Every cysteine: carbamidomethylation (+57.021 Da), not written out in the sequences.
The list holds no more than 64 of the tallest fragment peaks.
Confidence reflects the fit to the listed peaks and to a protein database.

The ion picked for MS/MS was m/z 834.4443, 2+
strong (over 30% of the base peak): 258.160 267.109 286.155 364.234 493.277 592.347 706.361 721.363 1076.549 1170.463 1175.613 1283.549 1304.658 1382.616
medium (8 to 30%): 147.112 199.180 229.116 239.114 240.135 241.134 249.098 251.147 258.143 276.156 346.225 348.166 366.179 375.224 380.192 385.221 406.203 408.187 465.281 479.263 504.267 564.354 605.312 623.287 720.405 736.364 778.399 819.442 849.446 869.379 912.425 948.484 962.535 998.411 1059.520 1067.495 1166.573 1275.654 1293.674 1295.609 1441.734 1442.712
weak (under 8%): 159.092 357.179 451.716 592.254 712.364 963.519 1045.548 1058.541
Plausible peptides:
- LLHEVQELTTEVEK 0.99
Mass error: -2.2 ppm; Bond coverage: 12 of 13; From protein: Dynactin subunit 2 (DCTN2, Q13561); Taxon: Homo sapiens; Order not fixed by the main ion series: none
Identified fragments: 147.112 is y1, 199.180 is a2, 229.116 is internal EV, 239.114 is internal HE-CO, 249.098 is internal HE-H2O, 258.143 is y2-H2O, 267.109 is internal HE, 276.156 is y2, 346.225 is b3-H2O, 348.166 is internal HEV-H2O, 357.179 is internal EVQ, 364.234 is b3, 366.179 is internal HEV, 375.224 is y3, 380.192 is internal LHE, 465.281 is a4, 479.263 is internal LHEV, 493.277 is b4, 504.267 is y4, 564.354 is a5, 592.347 is b5, 605.312 is y5, 706.361 is y6, 712.364 is y12-H2O^2+, 720.405 is b6, 721.363 is y12^2+, 819.442 is y7, 849.446 is b7, 948.484 is y8, 962.535 is b8, 1058.541 is y9-H2O, 1059.520 is y9-NH3, 1076.549 is y9, 1175.613 is y10, 1275.654 is b11-H2O, 1293.674 is b11, 1304.658 is y11
Probably co-isolated: WVVIGDENYGEGSSR (2+, m/z 834.38): 286.155 is b2, 385.221 is b3, 406.203 is y4, 869.379 is y8, 998.411 is y9, 1170.463 is y11, 1283.549 is y12, 1382.616 is y13

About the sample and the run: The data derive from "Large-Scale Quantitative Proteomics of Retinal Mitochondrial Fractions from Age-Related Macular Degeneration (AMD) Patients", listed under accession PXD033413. The material is from Homo sapiens. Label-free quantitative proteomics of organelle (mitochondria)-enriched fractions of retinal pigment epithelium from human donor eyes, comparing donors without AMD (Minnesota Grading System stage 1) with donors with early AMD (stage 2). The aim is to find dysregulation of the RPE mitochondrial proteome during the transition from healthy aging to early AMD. Conditions of this sample: material: retinal pigment epithelium, organelle-enriched fraction; clinical group: no AMD (Minnesota Grading System stage 1). Proteolysis was carried out with trypsin. Which instrument? Orbitrap Fusion Lumos.